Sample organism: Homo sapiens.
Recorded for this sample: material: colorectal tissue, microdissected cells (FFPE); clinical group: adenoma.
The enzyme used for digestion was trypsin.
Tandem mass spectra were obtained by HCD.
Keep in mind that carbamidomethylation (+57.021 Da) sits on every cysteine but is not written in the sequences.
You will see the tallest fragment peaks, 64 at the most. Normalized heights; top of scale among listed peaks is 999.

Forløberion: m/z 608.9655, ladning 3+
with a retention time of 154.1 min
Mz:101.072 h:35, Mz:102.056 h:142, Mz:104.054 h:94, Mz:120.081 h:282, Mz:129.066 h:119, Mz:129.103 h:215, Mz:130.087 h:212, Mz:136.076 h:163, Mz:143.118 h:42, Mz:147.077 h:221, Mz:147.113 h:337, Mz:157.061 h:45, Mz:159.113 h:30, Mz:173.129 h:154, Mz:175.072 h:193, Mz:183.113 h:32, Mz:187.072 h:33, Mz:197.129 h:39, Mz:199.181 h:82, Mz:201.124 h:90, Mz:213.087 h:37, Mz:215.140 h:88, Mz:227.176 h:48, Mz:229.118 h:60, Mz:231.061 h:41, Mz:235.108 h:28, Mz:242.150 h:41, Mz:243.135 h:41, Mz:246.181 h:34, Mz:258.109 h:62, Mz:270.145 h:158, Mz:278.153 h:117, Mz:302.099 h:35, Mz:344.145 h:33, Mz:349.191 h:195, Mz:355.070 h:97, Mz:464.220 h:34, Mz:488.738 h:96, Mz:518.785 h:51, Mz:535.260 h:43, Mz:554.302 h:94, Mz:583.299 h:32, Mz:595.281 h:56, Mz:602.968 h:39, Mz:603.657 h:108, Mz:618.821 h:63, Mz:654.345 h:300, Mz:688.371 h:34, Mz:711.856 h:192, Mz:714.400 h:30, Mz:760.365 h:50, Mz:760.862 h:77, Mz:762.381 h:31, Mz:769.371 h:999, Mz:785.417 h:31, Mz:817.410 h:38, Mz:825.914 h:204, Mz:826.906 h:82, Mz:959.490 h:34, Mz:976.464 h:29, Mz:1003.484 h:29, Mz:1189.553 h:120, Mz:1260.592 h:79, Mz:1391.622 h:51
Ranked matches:
1. SSIN[Deamidated]DAAEFRVVADAMK [99%]
Modifications: deamidation on N4
Error: +1.3 ppm
Explained intensity: 72%
Bonds covered: 11 of 16
Residues whose order the peaks leave open: A7-E8, F9-V12
Ion assignments: y14++ = 769.371, y1 = 147.113, y12++ = 654.345, imm(F) = 120.081, a2 = 147.077, y1-H2O = 129.103, y1-NH3 = 130.087, y15++ = 825.914, y3 = 349.191, b2 = 175.072, y13++ = 711.856, b3-H2O = 270.145, SI-CO internal = 173.129, imm(E) = 102.056, y2 = 278.153, imm(M) = 104.054, SI internal = 201.124, y14-NH3++ = 760.862, y11++ = 618.821, DAA internal = 258.109, IN[Deamidated] internal = 229.118, y9++ = 518.785, y14-H2O++ = 760.365, b2-H2O = 157.061, y5 = 535.260, N[Deamidated]D internal = 231.061, precursor-H2O+++ = 602.968, N[Deamidated]DA internal = 302.099, y4 = 464.220, IN[Deamidated]D internal = 344.145, DA internal = 187.072, SI-H2O internal = 183.113